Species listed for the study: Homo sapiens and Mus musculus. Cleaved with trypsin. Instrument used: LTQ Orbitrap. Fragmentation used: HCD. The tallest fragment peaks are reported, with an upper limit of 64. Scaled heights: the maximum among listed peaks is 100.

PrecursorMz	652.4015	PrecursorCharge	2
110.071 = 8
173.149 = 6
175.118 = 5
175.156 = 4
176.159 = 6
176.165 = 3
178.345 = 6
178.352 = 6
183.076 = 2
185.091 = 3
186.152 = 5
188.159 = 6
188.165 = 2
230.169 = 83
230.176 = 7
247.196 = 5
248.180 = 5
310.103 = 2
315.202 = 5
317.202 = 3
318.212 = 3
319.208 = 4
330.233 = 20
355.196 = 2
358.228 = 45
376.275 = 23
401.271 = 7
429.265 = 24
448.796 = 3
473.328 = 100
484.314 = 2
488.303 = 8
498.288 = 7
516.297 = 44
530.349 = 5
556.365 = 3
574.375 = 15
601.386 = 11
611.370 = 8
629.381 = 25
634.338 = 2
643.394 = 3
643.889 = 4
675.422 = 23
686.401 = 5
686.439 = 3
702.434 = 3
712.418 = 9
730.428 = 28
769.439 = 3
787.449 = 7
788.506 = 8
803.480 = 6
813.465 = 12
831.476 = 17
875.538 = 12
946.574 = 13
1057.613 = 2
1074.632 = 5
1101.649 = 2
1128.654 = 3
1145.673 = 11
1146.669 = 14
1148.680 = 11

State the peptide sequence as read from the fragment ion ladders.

The precursor is at m/z 652.4015, its charge is 2+, and its neutral mass is 1302.788 Da.

y series from the C-terminal end, starting value H2O + H+ (19.018):
y1 376.275: +357.257 = K(+229.16)
y2 473.328: +97.053 = P
y3 574.375: +101.047 = T
y4 675.422: +101.047 = T
y5 788.506: +113.084 = L/I
y6 875.538: +87.032 = S
y7 946.574: +71.036 = A
Subtracting the last y ion from MH+: 357.22 = Q with the terminal +229.16

Start at 1.007 (a proton) and follow the b series from the N-terminus:
b1 358.228: +357.221 = Q with the terminal +229.16
b2 429.265: +71.037 = A
b3 516.297: +87.032 = S
b4 629.381: +113.084 = L/I
b5 730.428: +101.047 = T
b6 831.476: +101.048 = T
MH+ minus water minus the last b ion: 454.31 = a gap that could be K(+229.16) + P

Assigned peptide (+229.16)-QASITTPK(+229.16), theoretical mass 1302.791 Da. Note that the steps do not separate L from I.

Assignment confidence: 99%
Fragment matches: 376.275 y1, 473.328 y2, 574.375 y3, 675.422 y4, 788.506 y5, 875.538 y6, 946.574 y7, 358.228 b1, 429.265 b2, 516.297 b3, 629.381 b4, 730.428 b5, 831.476 b6, 556.365 y3-H2O, 498.288 b3-H2O, 611.370 b4-H2O, 712.418 b5-H2O, 813.465 b6-H2O, 330.233 a1, 401.271 a2, 488.303 a3, 601.386 a4, 702.434 a5, 803.480 a6, 643.394 precursor-H2O^2+, 643.889 precursor-NH3^2+, 230.169 cleaved tag